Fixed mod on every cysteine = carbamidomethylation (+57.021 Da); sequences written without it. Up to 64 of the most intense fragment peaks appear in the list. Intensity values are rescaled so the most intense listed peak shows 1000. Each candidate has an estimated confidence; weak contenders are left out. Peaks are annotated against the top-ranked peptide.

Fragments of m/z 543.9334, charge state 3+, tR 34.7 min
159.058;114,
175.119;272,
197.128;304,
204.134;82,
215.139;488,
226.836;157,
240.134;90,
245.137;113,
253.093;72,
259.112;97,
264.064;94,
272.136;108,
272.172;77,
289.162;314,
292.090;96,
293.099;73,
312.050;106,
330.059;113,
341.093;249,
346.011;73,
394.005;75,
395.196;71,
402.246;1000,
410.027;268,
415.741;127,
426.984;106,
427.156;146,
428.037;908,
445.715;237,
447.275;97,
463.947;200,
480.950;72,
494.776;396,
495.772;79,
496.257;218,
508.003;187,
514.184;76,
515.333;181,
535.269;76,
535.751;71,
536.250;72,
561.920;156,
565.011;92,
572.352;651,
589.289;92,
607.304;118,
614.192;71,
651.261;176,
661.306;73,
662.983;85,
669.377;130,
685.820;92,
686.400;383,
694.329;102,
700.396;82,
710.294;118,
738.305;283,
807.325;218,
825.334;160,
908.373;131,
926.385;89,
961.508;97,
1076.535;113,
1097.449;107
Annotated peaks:
402.246	y3
572.352	y5
215.139	a2
686.400	y6
289.162	y2
738.305	b7-H2O
175.119	y1
515.333	y4
825.334	b8-H2O
427.156	SSHD internal
607.304	y11^2
1076.535	y10
272.136	y2-NH3
1097.449	b11-H2O
694.329	y13^2
961.508	y9
685.820	y13-NH3^2
926.385	b9-H2O
253.093	HD internal
536.250	b5-H2O
Peptide matches: {"EISSHDSSTNGLINR": "near certain"}
PTMs: none; Backbone bonds with an ion: 10 of 14; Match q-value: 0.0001; Measured neutral mass: 1628.778 Da

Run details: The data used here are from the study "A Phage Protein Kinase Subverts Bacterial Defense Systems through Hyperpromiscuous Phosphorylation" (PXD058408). Material from Escherichia coli was analysed. Sample conditions: material: cells. Proteolytic enzyme: trypsin. Frag. method: HCD.